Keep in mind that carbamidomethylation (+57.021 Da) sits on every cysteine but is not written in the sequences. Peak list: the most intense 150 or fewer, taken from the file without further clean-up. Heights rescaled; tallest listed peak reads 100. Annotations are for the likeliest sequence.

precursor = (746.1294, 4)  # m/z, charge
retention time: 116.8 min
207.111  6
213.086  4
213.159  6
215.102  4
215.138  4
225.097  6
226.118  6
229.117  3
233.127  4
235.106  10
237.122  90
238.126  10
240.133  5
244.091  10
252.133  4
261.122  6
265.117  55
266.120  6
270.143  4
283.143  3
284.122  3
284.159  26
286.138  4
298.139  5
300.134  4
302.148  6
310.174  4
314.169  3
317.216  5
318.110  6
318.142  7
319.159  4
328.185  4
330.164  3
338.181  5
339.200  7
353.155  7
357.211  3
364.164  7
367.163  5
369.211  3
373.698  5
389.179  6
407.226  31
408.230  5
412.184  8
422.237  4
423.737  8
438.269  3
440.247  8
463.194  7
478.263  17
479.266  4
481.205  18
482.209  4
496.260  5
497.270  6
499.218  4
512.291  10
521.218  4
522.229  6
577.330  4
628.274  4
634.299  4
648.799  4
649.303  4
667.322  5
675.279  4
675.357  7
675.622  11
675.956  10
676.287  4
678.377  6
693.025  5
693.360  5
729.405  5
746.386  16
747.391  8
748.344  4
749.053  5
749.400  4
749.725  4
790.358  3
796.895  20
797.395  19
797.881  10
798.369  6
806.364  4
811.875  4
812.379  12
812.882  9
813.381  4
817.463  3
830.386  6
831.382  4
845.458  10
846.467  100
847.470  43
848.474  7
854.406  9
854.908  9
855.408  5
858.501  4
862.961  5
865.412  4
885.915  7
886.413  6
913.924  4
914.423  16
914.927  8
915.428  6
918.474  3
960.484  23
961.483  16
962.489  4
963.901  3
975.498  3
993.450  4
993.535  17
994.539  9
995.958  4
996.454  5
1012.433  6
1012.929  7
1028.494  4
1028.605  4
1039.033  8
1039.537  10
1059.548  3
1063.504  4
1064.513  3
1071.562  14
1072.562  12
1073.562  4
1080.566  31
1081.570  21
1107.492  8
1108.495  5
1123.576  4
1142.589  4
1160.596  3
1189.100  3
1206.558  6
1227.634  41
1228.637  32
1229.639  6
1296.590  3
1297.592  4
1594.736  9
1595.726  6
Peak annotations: 319.159 y3 +DGK, 521.218 y5 +SD, 634.299 y6 +L, 1071.562 y10, 796.895 y15^2+, 854.406 y16^2+ +D, 512.291 b4, 675.357 b5 +Y, 338.181 b5^2+, 373.698 b6^2+ +A, 845.458 b7 +V, 960.484 b8 +D, 1059.548 b9 +V, 1160.596 b10 +T, 1142.589 b10-H2O, 817.463 a7, 797.395 y15^2+ M+1, 846.467 b7 M+1, 847.470 b7 M+2, 848.474 b7 M+3, 854.908 y16^2+ M+1, 855.408 y16^2+ M+2, 961.483 b8 M+1, 962.489 b8 M+2, 1072.562 y10 M+1, 1073.562 y10 M+2
Leading candidate: RVQQYAVDVTLDPDTAHPNLILSDDGK selected as M+1 90%
Modified residues: none
Molecular formula: C129H206N36O45
Calculated monoisotopic mass: 2979.4938 Da
Observed mass: 2980.488 Da (M+1 peak)
Order not fixed by the main ion series: R1-Q4, P13-H17, P18-I21, S23-D24, D25-K27

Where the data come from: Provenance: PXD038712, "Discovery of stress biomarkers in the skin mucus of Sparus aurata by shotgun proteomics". The material is from Sparus aurata. The sample: material: skin mucus; treatment: hypoxia. The enzyme used for digestion was trypsin. The experiment used Q Exactive as its mass spectrometer.